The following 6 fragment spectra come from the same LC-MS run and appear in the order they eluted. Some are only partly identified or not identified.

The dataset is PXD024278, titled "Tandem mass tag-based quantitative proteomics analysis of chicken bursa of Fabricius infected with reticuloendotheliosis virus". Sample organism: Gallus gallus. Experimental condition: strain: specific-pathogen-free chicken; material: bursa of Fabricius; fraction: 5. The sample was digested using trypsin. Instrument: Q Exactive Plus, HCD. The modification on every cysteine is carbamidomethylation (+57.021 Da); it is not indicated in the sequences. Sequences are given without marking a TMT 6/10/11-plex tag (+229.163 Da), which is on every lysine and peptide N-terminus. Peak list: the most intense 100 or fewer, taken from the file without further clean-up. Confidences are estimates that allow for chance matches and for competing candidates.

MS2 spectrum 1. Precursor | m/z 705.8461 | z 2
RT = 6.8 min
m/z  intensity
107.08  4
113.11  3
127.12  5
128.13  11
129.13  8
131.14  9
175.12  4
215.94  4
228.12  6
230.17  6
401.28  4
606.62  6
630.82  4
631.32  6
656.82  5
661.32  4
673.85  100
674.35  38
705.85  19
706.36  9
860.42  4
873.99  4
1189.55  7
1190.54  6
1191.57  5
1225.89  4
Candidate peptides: unassigned

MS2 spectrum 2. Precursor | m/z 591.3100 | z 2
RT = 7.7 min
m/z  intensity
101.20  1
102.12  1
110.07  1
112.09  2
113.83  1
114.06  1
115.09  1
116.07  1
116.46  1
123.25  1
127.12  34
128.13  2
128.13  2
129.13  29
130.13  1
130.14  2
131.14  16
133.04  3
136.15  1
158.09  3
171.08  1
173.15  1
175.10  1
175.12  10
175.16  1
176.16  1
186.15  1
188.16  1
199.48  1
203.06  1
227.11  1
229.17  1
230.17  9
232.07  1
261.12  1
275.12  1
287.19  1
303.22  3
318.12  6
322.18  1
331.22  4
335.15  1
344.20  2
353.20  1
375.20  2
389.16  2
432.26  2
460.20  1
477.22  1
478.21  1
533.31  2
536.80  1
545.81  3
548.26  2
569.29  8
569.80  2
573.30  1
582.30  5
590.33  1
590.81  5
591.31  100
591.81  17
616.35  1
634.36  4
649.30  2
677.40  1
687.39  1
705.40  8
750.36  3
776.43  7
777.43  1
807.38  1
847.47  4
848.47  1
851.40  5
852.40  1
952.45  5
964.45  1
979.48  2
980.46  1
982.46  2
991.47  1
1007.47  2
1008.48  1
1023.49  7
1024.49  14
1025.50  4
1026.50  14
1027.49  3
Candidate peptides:
1. TTTNSICR | 65%
Ion assignments: R-NH3 immonium 112.09, tag reporter 127.12, tag reporter 128.13, tag reporter 128.13, tag reporter 129.13, tag reporter 130.13, tag reporter 130.14, tag reporter 131.14, C(cam) immonium 133.04, y1-NH3 158.09, y1 175.12, intact tag 230.17, a1 303.22, y2-NH3 318.12, b1 331.22, y2 335.15, b2 432.26, b3 533.31, precursor-H2O++ 582.30, precursor++ 591.31, precursor++ isotope 591.81, y5 649.30, y6 750.36, b6 847.47, b6 isotope 848.47, y7 851.40, y7 isotope 852.40

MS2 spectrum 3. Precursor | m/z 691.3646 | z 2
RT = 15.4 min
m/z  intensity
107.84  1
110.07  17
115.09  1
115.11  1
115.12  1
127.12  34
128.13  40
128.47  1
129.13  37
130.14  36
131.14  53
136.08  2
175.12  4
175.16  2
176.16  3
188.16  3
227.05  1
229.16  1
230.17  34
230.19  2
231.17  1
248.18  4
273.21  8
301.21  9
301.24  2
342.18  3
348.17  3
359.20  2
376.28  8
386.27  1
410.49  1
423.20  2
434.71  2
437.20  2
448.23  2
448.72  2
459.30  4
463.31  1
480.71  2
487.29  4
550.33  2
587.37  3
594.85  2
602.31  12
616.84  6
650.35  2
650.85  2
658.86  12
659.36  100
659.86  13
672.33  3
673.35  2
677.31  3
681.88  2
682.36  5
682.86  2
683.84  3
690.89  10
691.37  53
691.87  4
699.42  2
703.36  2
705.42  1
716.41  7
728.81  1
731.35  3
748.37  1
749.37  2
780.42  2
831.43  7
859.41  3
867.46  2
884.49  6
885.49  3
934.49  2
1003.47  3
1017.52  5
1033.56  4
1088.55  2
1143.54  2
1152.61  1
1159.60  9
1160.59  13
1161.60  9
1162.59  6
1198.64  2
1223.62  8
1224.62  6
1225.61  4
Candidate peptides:
1. AWDEQM[+15.9949]K | 80%
Ion assignments: tag reporter 127.12, tag reporter 128.13, tag reporter 129.13, tag reporter 130.14, tag reporter 131.14, intact tag 230.17, intact tag isotope 231.17, a1 273.21, b1 301.21, y1 376.28, b2 487.29, y3-CH4SO 587.37, b3 602.31, precursor-CH4SO++ 659.36, precursor-CH4SO++ isotope 659.86, precursor-H2O++ 682.36, precursor-H2O++ isotope 682.86, a4 703.36, y4-CH4SO 716.41, b4 731.35, y4 780.42, b5 859.41, y6-CH4SO 1017.52

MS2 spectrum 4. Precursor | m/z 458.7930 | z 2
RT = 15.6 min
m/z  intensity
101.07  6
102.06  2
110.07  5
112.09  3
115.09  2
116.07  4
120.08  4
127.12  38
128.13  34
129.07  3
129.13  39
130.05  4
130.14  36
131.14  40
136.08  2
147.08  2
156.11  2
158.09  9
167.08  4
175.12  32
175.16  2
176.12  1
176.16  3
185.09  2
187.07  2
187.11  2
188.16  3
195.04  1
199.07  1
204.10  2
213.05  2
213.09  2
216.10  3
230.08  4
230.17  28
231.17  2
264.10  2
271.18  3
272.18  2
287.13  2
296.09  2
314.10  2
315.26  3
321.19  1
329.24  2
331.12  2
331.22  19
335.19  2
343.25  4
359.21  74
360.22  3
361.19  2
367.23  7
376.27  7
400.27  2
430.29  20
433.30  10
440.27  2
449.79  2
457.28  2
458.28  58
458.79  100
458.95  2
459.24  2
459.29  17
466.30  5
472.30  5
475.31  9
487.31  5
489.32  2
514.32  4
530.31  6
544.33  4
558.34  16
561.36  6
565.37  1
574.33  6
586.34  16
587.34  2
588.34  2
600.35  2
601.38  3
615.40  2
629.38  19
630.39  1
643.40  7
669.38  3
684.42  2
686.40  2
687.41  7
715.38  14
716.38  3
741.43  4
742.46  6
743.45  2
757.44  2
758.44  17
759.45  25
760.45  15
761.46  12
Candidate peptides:
1. LSGAAIR | 35%
2. LSGAALR | 35%
Ion assignments, assuming the first: R-NH3 immonium 112.09, tag reporter 127.12, tag reporter 128.13, tag reporter 129.13, tag reporter 130.14, tag reporter 131.14, y1-NH3 158.09, y1 175.12, y1 isotope 176.12, internal-SGA 216.10, intact tag 230.17, intact tag isotope 231.17, y2-NH3 271.18, internal-SGAA 287.13, a1 315.26, b1 343.25, b2 430.29, precursor-H2O++ 449.79, precursor++ 458.79, precursor++ isotope 459.29, b3 487.31, b4 558.34, y6 574.33, a5 601.38, b5 629.38, b5 isotope 630.39, b6 742.46

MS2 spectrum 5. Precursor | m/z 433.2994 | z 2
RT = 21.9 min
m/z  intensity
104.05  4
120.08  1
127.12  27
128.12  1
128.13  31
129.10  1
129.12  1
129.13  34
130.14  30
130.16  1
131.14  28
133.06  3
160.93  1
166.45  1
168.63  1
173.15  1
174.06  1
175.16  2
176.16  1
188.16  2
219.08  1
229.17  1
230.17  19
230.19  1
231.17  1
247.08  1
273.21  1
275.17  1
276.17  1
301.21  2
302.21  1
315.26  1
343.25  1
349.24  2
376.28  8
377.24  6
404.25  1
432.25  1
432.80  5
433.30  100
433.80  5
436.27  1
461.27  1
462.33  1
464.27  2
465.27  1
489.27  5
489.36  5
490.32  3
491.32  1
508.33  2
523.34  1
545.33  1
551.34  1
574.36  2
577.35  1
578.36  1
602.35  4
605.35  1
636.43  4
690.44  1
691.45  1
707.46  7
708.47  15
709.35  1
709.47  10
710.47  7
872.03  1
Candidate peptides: unassigned

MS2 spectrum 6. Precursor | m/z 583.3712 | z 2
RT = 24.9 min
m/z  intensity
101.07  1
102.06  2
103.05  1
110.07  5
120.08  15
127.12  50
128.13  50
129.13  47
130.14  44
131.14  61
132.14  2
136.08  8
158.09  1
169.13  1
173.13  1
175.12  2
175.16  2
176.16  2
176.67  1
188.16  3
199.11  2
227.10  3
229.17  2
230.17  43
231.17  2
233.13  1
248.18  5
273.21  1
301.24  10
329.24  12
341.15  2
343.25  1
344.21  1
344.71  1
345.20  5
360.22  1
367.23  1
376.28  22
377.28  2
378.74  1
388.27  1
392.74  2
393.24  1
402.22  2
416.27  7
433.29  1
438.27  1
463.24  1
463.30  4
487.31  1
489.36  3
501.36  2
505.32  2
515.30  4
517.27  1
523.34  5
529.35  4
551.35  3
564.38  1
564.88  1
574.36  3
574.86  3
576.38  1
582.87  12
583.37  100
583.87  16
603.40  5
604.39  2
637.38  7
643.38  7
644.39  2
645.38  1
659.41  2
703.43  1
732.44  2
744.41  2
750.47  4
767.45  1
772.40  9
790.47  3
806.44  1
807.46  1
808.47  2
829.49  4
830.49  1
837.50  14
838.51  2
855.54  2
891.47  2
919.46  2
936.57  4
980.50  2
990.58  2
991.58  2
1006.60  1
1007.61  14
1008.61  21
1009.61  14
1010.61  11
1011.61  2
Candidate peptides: unknown